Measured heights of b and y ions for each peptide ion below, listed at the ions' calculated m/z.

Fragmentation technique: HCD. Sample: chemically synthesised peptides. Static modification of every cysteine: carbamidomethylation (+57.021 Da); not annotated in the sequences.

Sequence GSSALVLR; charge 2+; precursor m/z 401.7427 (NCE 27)
145.061 150 b2
175.119 140 y1
232.093 20 b3
250.681 110 y4 2+
286.200 10 y5 2+
288.203 210 y2
303.130 50 b4
329.716 20 y6 2+
387.271 749 y3
416.214 10 b5
500.355 999 y4
571.393 480 y5
658.425 599 y6

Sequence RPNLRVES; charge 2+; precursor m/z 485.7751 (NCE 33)
106.050 140 y1
254.161 110 b2
319.198 370 b5 2+
368.204 80 b3
407.725 180 y7 2+
433.254 669 b7 2+
481.288 160 b4
603.346 150 y5
717.389 160 y6
814.442 999 y7

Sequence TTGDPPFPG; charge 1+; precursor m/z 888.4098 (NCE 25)
173.092 30 y2
375.151 20 b4
417.213 30 y4
472.204 60 b5
514.266 999 y5
569.257 50 b6
629.293 20 y6
686.314 20 y7
716.325 789 b7
813.378 30 b8

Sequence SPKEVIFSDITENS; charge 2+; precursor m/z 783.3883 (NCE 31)
220.093 908 y2
349.135 136 y3
442.230 318 b4
450.183 182 y4
502.258 500 b9 2+
541.298 681 b5
609.324 454 b11 2+
654.382 954 b6
801.451 545 b7
888.483 272 b8
1003.509 999 b9
1116.594 545 b10
1346.684 318 b12